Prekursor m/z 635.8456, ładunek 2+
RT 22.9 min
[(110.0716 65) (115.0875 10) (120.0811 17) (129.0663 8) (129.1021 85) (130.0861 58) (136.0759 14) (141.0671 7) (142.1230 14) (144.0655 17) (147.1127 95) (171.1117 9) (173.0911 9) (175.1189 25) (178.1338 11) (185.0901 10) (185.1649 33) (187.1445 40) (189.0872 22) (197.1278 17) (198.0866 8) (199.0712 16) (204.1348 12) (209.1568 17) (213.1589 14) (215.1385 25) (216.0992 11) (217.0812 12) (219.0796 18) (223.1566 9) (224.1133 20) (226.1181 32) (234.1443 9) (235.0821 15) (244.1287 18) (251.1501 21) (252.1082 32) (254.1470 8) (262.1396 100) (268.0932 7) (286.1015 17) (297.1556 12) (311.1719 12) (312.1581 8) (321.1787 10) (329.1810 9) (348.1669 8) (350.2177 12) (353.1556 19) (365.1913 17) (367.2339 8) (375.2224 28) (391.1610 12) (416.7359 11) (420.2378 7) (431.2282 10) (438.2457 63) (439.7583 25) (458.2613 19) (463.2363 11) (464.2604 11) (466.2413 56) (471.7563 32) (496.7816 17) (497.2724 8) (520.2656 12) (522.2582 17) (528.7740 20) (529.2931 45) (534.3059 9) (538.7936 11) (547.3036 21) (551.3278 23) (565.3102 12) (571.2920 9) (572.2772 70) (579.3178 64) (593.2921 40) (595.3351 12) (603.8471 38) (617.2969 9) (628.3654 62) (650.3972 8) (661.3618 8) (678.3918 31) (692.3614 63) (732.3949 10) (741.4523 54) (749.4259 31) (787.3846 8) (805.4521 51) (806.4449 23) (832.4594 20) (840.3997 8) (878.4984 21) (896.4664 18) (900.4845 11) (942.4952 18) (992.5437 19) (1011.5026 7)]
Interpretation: ITNHLVAM[Oxidation]IDK - 99%
Modified residues: oxidation on M8
Molecular formula: C55H95N15O17S
Mass error: +1.2 ppm
Bond coverage: 9 of 10
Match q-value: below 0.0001
Matched peaks:
147.1127: y1 +K
262.1396: y2 +D
375.2224: y3 +I
522.2582: y4 +M[Oxidation]
593.2921: y5 +A
297.1556: y5^2+
692.3614: y6 +V
805.4521: y7 +L
942.4952: y8 +H
471.7563: y8^2+
528.7740: y9^2+ +N
215.1385: b2 +IT
329.1810: b3 +N
466.2413: b4 +H
579.3178: b5 +L
678.3918: b6 +V
749.4259: b7 +A
896.4664: b8 +M[Oxidation]
129.1021: y1-18
130.0861: y1-17
244.1287: y2-18
458.2613: y4-64
529.2931: y5-64
628.3654: y6-64
741.4523: y7-64
439.7583: y8-64^2+
463.2363: y8-17^2+
992.5437: y9-64
496.7816: y9-64^2+
520.2656: y9-17^2+
197.1278: b2-18
311.1719: b3-18
312.1581: b3-17
661.3618: b6-17
732.3949: b7-17
187.1445: a2
438.2457: a4
551.3278: a5
650.3972: a6
603.8471: prec-64^2+
171.1117: int VA
185.1649: int LV-28
198.0866: int TN-18
213.1589: int LV
216.0992: int TN
219.0796: int AM[Oxidation]
223.1566: int HL-28
224.1133: int NH-28
251.1501: int HL
252.1082: int NH
350.2177: int HLV
353.1556: int TNH
365.1913: int NHL
431.2282: int LVAM[Oxidation]
464.2604: int NHLV
110.0716: imm. H

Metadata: Cleavage enzyme: trypsin. MS2 spectra: HCD, acquired on Q Exactive.